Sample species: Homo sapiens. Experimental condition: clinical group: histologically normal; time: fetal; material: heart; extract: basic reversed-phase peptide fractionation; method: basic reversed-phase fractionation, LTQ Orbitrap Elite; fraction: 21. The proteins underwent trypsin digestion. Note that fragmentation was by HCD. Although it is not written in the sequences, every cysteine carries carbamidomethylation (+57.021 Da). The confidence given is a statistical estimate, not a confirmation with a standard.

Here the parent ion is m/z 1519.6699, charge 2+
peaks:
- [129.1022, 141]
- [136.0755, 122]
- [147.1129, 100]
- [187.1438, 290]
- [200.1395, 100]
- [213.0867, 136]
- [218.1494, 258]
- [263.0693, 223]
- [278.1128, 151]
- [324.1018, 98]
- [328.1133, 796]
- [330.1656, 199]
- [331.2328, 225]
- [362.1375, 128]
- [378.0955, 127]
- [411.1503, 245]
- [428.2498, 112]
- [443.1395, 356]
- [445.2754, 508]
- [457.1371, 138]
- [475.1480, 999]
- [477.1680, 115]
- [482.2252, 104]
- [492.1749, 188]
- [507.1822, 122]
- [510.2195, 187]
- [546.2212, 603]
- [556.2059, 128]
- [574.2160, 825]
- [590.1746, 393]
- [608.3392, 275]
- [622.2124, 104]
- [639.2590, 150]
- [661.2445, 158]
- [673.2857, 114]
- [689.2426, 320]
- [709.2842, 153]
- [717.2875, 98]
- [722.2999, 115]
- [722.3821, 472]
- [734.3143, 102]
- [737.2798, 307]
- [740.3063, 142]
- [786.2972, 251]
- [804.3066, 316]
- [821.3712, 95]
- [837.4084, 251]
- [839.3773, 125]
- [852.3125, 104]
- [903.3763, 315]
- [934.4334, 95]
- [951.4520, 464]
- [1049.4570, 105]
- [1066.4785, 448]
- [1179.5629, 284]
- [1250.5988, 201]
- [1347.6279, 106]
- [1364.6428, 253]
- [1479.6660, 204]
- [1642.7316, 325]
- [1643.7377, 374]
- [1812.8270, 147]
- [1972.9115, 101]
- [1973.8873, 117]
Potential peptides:
- TLDPDDM[+15.9949]VYCGIYDNALDNDNYNLAK: 0.99
Modified residues: oxidation on M7
Formula: C129H192N32O49S2
Calculated monoisotopic mass: 3037.2957 Da
Bond coverage: 18 of 25
From protein: Glycogen debranching enzyme (AGL, P35573)
Protein positions: 1416-1441
Protein's organism: Homo sapiens
Measured neutral mass: 3037.325 Da
Order not shown by the fragments: T1-D3, P4-M7, Y9-C10, G11-I12
Explained peaks:
129.1022	y(1)-H2O
136.0755	imm Y
147.1129	y(1)
187.1438	a(2)
200.1395	y(2)-H2O
213.0867	internal DP
218.1494	y(2)
263.0693	internal DM[+15.9949]
278.1128	internal NY
324.1018	internal YC
328.1133	internal DPD
330.1656	b(3)
331.2328	y(3)
362.1375	internal DM[+15.9949]V
378.0955	internal DDM[+15.9949]
428.2498	y(4)-NH3
443.1395	internal DPDD
445.2754	y(4)
475.1480	internal PDDM[+15.9949]
477.1680	internal DDM[+15.9949]V
507.1822	internal NDNY
574.2160	internal PDDM[+15.9949]V
608.3392	y(5)
639.2590	b(6)-H2O
722.3821	y(6)
737.2798	internal PDDM[+15.9949]VY
740.3063	b(7)-CH4SO
786.2972	b(7)-H2O
804.3066	b(7)
837.4084	y(7)
839.3773	b(8)-CH4SO
903.3763	b(8)
934.4334	y(8)-NH3
951.4520	y(8)
1049.4570	y(9)-NH3
1066.4785	y(9)
1179.5629	y(10)
1250.5988	y(11)
1364.6428	y(12)
1479.6660	y(13)
1642.7316	y(14)
1643.7377	y(14) isotope
1812.8270	y(16)